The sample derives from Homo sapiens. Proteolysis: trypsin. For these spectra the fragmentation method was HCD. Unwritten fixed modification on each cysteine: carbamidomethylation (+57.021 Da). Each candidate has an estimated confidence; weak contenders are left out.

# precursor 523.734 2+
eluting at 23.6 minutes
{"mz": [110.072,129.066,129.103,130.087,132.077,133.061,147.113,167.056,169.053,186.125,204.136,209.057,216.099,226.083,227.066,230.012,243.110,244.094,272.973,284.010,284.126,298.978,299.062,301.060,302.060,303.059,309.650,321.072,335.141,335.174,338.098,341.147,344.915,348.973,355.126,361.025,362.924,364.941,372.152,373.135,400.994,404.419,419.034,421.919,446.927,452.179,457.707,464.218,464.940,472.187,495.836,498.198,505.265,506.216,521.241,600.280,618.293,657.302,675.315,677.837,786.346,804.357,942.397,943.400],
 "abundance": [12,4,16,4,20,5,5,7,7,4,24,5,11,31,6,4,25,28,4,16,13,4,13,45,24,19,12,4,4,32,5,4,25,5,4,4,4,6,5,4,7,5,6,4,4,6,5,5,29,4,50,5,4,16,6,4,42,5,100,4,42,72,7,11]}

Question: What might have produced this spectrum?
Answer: {"NQEGPGEMGK": "99%"}

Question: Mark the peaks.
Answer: 675.315: y7; 804.357: y8; 786.346: y8-18; 618.293: y6; 335.174: y3; 226.083: b2-17; 243.110: b2; 204.136: y2; 129.103: y1-18; 284.126: int EGP; 309.650: y6(2+); 521.241: y5; 372.152: b3; 147.113: y1; 457.707: y9-18(2+); 464.218: y4; 657.302: y7-18; 472.187: int PGEMG; 186.125: y2-18; 355.126: b3-17; 341.147: int EGPG; 130.087: y1-17; 600.280: y6-18

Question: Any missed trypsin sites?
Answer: None.